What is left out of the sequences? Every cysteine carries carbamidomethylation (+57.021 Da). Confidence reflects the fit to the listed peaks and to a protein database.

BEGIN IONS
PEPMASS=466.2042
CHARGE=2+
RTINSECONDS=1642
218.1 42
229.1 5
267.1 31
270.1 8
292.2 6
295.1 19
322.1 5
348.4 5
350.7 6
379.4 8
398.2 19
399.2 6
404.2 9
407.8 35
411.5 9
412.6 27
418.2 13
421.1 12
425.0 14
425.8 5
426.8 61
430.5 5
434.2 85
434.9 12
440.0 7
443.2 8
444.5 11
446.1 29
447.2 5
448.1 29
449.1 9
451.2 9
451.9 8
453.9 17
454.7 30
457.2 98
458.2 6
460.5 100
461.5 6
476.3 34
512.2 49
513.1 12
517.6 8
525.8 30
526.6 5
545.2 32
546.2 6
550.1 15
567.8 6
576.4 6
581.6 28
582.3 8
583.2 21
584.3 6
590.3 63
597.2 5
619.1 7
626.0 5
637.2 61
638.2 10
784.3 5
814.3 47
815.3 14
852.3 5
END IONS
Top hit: M[+15.9949]FSEVM[+15.9949]R
Est. probability: 99%
Mods: oxidation on M1 and oxidation on M6 | Calculated monoisotopic mass: 930.3939 Da | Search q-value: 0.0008 | Protein: PTS system galactitol-specific EIIC component (gatC, P69832) | Residues: 1-7
Interpreted peaks: y2 (322.1); y3 (421.1); y4 (550.1); y5 (637.2); y6 (784.3); b2 (295.1); y5-H2O (619.1); a2 (267.1); prec-H2O(2+) (457.2); y5 iso1 (638.2)

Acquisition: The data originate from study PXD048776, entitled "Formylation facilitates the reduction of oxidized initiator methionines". The sample was prepared from Escherichia coli. The sample: method: C18 nanoLC, Orbitrap Fusion Lumos, positive mode, DDA CID. Proteins were proteolysed with trypsin. MS/MS fragmentation: CID. Expect fragment mass errors of up to 0.5 m/z.